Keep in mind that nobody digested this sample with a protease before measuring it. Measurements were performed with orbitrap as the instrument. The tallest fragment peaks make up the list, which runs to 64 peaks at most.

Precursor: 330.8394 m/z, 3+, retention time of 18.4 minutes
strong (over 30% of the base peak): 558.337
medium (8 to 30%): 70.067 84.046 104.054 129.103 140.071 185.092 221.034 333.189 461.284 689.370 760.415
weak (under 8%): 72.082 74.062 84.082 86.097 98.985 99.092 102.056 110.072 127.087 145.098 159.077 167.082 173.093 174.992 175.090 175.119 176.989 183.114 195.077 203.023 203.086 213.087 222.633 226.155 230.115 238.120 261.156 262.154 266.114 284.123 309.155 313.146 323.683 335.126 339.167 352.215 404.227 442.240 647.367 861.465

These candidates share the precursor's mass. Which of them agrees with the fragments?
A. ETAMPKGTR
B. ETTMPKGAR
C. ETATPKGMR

(A)
b and y ion matches: 6 for A, 3 for B and 4 for C.

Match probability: 0.99
Peak labels:
- 175.119: y1
- 333.189: y3
- 461.284: y4
- 558.337: y5
- 760.415: y7
- 861.465: y8
- 222.633: y4-NH3++
- 213.087: b2-H2O
- 284.123: b3-H2O
- 102.056: a1
- 145.098: int. TA-CO
- 159.077: int. GT
- 173.093: int. TA
- 175.090: int. AM-CO
- 203.086: int. AM
- 226.155: int. PK
- 70.067: immonium P
- 84.046: immonium E-H2O
- 84.082: immonium K-NH3
- 104.054: immonium M